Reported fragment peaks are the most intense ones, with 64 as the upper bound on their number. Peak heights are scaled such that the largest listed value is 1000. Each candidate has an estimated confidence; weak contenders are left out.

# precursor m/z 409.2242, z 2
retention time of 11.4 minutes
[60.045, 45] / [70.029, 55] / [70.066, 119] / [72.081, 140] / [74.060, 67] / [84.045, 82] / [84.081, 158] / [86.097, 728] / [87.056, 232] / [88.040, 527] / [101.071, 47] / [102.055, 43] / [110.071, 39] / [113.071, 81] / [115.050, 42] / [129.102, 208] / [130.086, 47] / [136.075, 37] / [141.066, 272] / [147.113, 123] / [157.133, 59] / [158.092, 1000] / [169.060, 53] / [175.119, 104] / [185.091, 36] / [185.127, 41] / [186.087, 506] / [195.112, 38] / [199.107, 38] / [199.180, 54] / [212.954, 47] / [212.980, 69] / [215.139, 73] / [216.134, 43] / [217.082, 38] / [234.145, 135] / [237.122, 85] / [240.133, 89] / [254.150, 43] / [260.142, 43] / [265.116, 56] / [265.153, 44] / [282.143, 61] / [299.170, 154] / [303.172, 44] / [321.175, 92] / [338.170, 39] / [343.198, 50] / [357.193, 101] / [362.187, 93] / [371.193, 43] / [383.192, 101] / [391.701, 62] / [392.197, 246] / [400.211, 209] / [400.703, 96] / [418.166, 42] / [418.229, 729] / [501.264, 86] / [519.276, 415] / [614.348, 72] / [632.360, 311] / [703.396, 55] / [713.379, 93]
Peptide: NALTPSSK
Reliability: firm
Other contenders: none
PTMs: none | Molecular formula: C34H60N10O13 | Calculated mass: 816.4341 Da | Error: -0.3 ppm | Intensity explained: 65% | Cleavages seen: 7 of 7 | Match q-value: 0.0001 | Organism: Bos taurus | Neutral mass: 816.434 Da | Residues the ladder does not order: none
Ions assigned:
[60.045, 45] "imm(S)" / [70.029, 55] "?" / [70.066, 119] "imm(P)" / [72.081, 140] "?" / [74.060, 67] "imm(T)" / [84.045, 82] "?" / [84.081, 158] "imm(K-NH3)" / [86.097, 728] "imm(L/I)" / [87.056, 232] "a1" / [88.040, 527] "?" / [101.071, 47] "?" / [102.055, 43] "?" / [110.071, 39] "?" / [113.071, 81] "?" / [115.050, 42] "?" / [129.102, 208] "y1-H2O" / [130.086, 47] "y1-NH3" / [136.075, 37] "?" / [141.066, 272] "?" / [147.113, 123] "y1" / [157.133, 59] "AL-CO internal" / [158.092, 1000] "a2" / [169.060, 53] "b2-NH3" / [175.119, 104] "?" / [185.091, 36] "PS internal" / [185.127, 41] "AL internal" / [186.087, 506] "b2" / [195.112, 38] "?" / [199.107, 38] "TP internal" / [199.180, 54] "?" / [212.954, 47] "?" / [212.980, 69] "?" / [215.139, 73] "LT internal" / [216.134, 43] "y2-H2O" / [217.082, 38] "?" / [234.145, 135] "y2" / [237.122, 85] "?" / [240.133, 89] "?" / [254.150, 43] "?" / [260.142, 43] "y5²⁺" / [265.116, 56] "?" / [265.153, 44] "?" / [282.143, 61] "b3-NH3" / [299.170, 154] "b3" / [303.172, 44] "?" / [321.175, 92] "y3" / [338.170, 39] "?" / [343.198, 50] "y7-H2O²⁺" / [357.193, 101] "?" / [362.187, 93] "?" / [371.193, 43] "?" / [383.192, 101] "b4-NH3" / [391.701, 62] "?" / [392.197, 246] "?" / [400.211, 209] "?" / [400.703, 96] "?" / [418.166, 42] "?" / [418.229, 729] "y4" / [501.264, 86] "y5-H2O" / [519.276, 415] "y5" / [614.348, 72] "y6-H2O" / [632.360, 311] "y6" / [703.396, 55] "y7" / [713.379, 93] "?"

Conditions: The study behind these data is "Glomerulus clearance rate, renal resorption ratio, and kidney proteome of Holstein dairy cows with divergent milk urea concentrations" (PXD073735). Material from Bos taurus was analysed. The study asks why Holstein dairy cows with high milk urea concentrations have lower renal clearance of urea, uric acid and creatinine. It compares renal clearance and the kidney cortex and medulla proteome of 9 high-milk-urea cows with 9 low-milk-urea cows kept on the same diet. Sample conditions: strain: German Holstein; material: kidney cortex and medulla; medium: total mixed ration, 15% crude protein. enzyme=trypsin. Instrument of acquisition: Q Exactive HF.